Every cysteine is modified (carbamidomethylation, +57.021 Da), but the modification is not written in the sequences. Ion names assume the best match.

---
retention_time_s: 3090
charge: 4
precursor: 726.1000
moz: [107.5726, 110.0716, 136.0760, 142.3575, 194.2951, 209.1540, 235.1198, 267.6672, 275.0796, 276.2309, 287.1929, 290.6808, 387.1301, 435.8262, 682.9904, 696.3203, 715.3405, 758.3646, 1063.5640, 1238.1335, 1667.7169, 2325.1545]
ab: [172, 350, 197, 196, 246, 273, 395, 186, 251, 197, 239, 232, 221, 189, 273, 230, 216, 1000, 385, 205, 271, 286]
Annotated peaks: no assignments
Plausible peptides: none found
Neutral mass: 2900.371 Da

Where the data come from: The sample was sourced from Homo sapiens. The study asks whether proteolytic degradation of podocyte cytoskeletal proteins in kidneys donated after brain death relates to post-transplant graft dysfunction. Pooled donor kidney biopsies from suboptimal and good outcome groups were separated by SDS-PAGE, and gel lanes were cut into slices for protein topography and migration analysis (PROTOMAP). Each pool was run in two aliquot lanes. Proteins were subjected to digestion with trypsin. MS/MS acquired on Q Exactive HF.